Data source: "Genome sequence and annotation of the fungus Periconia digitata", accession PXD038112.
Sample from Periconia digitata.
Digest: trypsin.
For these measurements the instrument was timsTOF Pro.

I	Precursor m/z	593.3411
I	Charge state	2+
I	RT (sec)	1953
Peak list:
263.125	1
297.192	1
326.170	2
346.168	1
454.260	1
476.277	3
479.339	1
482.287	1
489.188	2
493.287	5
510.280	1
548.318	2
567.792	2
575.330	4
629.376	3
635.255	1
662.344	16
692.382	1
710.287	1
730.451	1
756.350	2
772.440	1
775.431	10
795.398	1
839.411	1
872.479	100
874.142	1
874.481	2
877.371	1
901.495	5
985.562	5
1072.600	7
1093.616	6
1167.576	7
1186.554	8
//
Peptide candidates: {"ISIPIDAITSR": "secure, 99%"}
Chemical formula: C52H92N14O17
Calculated mass: 1184.6765 Da
Mass error: -7.4 ppm
Matched intensity: 71%
Bonds covered: 6 of 10
Observed mass: 1184.668 Da
Order not shown by the fragments: D6-A7, I8-R11
Ion assignments: internal-PID (326.170), y3-NH3 (346.168), y4 (476.277), y9 2+ (493.287), y6 (662.344), y7 (775.431), y8 (872.479), y9 (985.562), y10 (1072.600)